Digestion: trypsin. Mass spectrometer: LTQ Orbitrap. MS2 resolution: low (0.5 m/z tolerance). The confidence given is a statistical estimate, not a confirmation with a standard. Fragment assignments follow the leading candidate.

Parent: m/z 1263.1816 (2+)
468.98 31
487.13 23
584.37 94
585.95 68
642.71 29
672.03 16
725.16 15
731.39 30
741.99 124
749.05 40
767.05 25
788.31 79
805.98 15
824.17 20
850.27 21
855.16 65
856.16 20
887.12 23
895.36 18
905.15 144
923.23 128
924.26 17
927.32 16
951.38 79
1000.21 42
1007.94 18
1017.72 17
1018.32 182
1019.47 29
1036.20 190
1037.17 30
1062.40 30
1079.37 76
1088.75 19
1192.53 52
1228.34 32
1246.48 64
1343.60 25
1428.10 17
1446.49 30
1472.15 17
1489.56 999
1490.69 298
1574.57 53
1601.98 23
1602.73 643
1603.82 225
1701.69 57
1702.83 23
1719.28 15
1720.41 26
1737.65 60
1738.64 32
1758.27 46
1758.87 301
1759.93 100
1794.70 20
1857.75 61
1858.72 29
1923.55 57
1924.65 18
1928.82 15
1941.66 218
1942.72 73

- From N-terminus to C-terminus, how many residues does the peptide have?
  It has 23 residues.

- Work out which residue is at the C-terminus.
  K, lysine.

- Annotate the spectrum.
  487.13 = y4+, 584.37 = y5+, 731.39 = y6+, 788.31 = y7+, 951.38 = y8+, 1079.37 = y9+, 1192.53 = y10+, 1489.56 = y13+, 1602.73 = y14+, 1701.69 = y15+, 1758.87 = y16+, 1857.75 = y17+, 767.05 = b7+, 824.17 = b8+, 923.23 = b9+, 1036.20 = b10+, 1246.48 = b12+, 1446.49 = b14+, 1574.57 = b15+, 1737.65 = b16+, 1794.70 = b17+, 1941.66 = b18+, 1062.40 = y9-NH3+, 749.05 = b7-H2O+, 905.15 = b9-H2O+, 1018.32 = b10-H2O+, 1228.34 = b12-H2O+, 924.26 = b9+ 13C, 1019.47 = b10-H2O+ 13C, 1037.17 = b10+ 13C, 1490.69 = y13+ 13C, 1603.82 = y14+ 13C, 1702.83 = y15+ 13C, 1738.64 = b16+ 13C, 1759.93 = y16+ 13C, 1858.72 = y17+ 13C, 1942.72 = b18+ 13C

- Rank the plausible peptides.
  - YSVC[Carbamidomethyl]SAVGVLPLSLQYGFPIVQK, 0.99